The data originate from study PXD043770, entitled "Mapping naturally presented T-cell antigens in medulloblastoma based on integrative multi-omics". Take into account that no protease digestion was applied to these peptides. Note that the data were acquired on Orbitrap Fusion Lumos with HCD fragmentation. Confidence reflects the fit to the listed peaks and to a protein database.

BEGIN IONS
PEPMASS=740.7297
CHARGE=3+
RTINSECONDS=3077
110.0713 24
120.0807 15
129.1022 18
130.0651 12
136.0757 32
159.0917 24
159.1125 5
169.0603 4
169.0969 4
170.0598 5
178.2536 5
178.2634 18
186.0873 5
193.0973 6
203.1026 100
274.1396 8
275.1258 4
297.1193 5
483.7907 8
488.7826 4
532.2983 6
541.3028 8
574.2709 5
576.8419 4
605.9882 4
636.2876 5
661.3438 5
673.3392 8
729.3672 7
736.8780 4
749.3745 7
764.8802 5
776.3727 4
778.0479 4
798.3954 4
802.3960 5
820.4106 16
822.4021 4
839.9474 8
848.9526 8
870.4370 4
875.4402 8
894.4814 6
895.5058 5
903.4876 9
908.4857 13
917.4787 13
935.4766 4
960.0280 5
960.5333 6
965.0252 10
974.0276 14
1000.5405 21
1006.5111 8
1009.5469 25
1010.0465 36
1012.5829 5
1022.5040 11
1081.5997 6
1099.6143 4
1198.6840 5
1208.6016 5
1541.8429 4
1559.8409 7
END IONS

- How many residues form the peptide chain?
  The peptide has 20 residues.

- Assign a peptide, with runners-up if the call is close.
  EPKRTLTSVSVFVDHHLAPS (secure)

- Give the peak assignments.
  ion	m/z
y(2)	203.1026
y(3)	274.1396
y(6)	661.3438
y(7)	776.3727
y(8)	875.4402
y(9)	1022.5040
y(11)	1208.6016
b(9)	1012.5829
b(10)	1099.6143
b(11)	1198.6840
b(14)	1559.8409
b(15) 2+	848.9526
b(16) 2+	917.4787
b(17) 2+	974.0276
b(18) 2+	1009.5469
b(3)-H2O 2+	169.0969
b(8)-H2O	895.5058
b(10)-H2O	1081.5997
b(10)-H2O 2+	541.3028
b(14)-H2O	1541.8429
b(15)-H2O 2+	839.9474
b(16)-H2O 2+	908.4857
b(17)-H2O 2+	965.0252
b(18)-H2O 2+	1000.5405
int(HH)	275.1258
H immonium	110.0713
F immonium	120.0807
b(18) 2+ M+1	1010.0465

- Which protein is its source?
  Complement C4-A (C4A, P0C0L4), residues 521 to 540 (shared; other genes: 1).